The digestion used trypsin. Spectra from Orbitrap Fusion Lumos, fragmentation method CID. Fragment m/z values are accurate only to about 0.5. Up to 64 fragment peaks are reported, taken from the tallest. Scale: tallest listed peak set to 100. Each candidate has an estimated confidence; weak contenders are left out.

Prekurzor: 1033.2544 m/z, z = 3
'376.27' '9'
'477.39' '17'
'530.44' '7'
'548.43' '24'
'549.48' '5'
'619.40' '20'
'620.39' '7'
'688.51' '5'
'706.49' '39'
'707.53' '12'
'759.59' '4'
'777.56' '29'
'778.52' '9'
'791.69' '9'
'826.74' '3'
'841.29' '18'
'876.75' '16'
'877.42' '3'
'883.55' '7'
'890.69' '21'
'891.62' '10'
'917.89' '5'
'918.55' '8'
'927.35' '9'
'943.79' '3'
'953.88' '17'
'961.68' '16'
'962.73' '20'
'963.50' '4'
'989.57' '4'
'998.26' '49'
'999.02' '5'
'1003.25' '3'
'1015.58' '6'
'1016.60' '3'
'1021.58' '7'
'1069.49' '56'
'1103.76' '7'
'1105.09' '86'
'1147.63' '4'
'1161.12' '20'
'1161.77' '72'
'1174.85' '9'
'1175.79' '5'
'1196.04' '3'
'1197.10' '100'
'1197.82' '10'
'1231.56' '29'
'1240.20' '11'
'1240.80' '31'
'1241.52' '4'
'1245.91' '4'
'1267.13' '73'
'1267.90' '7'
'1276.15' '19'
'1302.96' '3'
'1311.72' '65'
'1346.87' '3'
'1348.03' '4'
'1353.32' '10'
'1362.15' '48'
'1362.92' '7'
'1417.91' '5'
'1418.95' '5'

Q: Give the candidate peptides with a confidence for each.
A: {"[TMT6plex]-K[TMT6plex]VEHEISEGNVATAAAAALASAATK[TMT6plex]": 0.99}

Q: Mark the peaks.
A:
y1	376.27
y2	477.39
y3	548.43
y4	619.40
y5	706.49
y6	777.56
y7	890.69
y8	961.68
y10	1103.76
y11	1174.85
y12	1245.91
y13	1346.87
y14	1417.91
b10++	791.69
b11++	841.29
b12++	876.75
b13++	927.35
b14++	962.73
b15++	998.26
b17++	1069.49
b18++	1105.09
b19++	1161.12
b20++	1197.10
b21++	1240.20
b22++	1276.15
b24++	1362.15
y3-H2O	530.44
y5-H2O	688.51
y9-NH3	1015.58
y23-H2O++	1197.82
y3 M+1	549.48
y4 M+1	620.39
y5 M+1	707.53
y6 M+1	778.52
y7 M+1	891.62
y9-NH3 M+1	1016.60
y11 M+1	1175.79
y14 M+1	1418.95

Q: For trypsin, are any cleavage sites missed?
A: The peptide has 1, after K1.